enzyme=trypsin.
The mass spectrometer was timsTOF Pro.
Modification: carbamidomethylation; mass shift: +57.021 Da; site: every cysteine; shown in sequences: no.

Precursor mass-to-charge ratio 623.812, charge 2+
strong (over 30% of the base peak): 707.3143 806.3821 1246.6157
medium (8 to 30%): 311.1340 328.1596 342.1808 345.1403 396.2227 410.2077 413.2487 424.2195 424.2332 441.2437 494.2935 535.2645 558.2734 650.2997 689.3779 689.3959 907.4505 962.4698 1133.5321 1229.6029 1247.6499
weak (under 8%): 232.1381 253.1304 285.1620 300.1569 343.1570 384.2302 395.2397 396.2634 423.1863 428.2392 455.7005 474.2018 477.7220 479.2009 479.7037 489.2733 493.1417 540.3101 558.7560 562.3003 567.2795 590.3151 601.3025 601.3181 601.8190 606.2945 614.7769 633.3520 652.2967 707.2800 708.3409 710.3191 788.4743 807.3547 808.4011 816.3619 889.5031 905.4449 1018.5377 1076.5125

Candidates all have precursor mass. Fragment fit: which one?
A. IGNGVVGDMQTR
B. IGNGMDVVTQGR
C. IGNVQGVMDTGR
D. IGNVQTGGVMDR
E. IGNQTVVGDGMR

IGNGVVGDMQTR, listed as A.

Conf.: high, 99%
Matched peaks:
y4: 535.26
y5 +D: 650.30
y6 +G: 707.31
y7 +V: 806.38
y8 +V: 905.44
y9 +G: 962.47
y10 +N: 1076.51
y11 +G: 1133.53
y11 2+: 567.28
b4: 342.18
b5 +V: 441.24
b6 +V: 540.31
y11-H2O 2+: 558.27
y11-NH3 2+: 558.76
b5-NH3: 424.22
a5: 413.25
precursor: 1246.62
int GNGV: 328.16